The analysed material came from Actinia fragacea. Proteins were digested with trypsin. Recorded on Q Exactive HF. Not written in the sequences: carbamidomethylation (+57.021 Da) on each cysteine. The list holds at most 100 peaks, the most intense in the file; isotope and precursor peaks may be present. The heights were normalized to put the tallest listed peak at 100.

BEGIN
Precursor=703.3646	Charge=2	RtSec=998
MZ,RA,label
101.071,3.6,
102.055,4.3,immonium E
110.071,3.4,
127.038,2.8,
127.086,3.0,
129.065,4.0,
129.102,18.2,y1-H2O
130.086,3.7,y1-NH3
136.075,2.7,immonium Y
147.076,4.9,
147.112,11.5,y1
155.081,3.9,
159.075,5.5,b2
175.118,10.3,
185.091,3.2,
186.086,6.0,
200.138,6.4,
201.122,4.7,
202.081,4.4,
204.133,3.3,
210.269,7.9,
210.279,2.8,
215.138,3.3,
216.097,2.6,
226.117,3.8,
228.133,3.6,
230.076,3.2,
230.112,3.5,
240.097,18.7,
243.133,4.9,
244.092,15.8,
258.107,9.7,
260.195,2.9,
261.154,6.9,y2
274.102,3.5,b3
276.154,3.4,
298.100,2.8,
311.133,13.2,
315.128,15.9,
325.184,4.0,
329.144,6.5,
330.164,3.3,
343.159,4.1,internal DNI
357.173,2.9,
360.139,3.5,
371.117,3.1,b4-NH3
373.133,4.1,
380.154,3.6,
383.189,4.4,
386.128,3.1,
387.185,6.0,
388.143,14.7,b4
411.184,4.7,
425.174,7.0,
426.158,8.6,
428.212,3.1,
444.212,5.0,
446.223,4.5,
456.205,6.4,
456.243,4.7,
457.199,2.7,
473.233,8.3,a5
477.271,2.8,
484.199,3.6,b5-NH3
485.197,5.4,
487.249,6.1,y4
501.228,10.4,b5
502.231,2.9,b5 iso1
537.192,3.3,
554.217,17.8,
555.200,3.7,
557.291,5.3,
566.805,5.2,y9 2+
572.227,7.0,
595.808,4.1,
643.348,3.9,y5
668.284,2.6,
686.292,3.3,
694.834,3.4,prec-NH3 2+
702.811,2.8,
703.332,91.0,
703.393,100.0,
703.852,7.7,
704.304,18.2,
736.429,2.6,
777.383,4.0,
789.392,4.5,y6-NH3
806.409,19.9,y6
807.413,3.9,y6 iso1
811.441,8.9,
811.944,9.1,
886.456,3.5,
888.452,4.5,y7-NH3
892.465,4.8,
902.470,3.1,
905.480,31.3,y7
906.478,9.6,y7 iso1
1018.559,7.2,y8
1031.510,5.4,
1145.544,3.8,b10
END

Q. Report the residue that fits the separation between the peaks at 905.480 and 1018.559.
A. The gap is 113.079, which matches leucine or isoleucine (L/I), residue mass 113.084.

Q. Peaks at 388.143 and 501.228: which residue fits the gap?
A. The gap is 113.085, which matches leucine or isoleucine (L/I), residue mass 113.084.

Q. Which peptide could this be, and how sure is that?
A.
1. TGDNIVYRPENK (90%)